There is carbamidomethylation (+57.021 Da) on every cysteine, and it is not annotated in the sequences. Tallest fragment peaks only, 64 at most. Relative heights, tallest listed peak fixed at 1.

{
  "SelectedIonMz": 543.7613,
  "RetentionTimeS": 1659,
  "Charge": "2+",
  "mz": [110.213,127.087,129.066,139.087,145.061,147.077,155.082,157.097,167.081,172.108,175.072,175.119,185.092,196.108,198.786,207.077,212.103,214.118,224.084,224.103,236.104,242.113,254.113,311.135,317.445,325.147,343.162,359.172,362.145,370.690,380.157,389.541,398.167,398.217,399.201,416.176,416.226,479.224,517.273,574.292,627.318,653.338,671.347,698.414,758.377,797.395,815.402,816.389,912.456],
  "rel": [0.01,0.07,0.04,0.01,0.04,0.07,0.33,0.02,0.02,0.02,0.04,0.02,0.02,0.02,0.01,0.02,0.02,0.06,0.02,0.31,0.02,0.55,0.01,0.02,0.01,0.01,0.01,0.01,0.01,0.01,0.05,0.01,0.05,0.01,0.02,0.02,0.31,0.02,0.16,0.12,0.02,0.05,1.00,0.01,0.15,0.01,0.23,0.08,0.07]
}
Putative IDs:
1) SSPGSPGTPGSR (confidence 99%)
Modified residues: none
Chemical formula: C43H71N15O18
Error: -1.9 ppm
Share of listed intensity explained: 88%
From protein: Microtubule-associated protein tau (MAPT, P10636)
Residues: 515-526
Interpreted peaks: 175.119 y1 +R, 416.226 y4 +PGS, 517.273 y5 +T, 574.292 y6 +G, 671.347 y7 +P, 758.377 y8 +S, 815.402 y9 +G, 912.456 y10 +P, 175.072 b2 +SS, 416.176 b5 +PGS, 398.217 y4-H2O, 399.201 y4-NH3, 653.338 y7-H2O, 370.690 y8-H2O++, 797.395 y9-H2O, 254.113 b3-H2O, 311.135 b4-H2O, 398.167 b5-H2O, 147.077 a2, 127.087 internal PG-CO, 145.061 internal GS, 155.082 internal PG, 157.097 internal SP-CO, 167.081 internal SP-H2O, 185.092 internal SP, 224.103 internal SPG-H2O, 242.113 internal SPG, 343.162 internal SPGT

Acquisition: Organism: Homo sapiens. The experiment used HCD for fragmentation.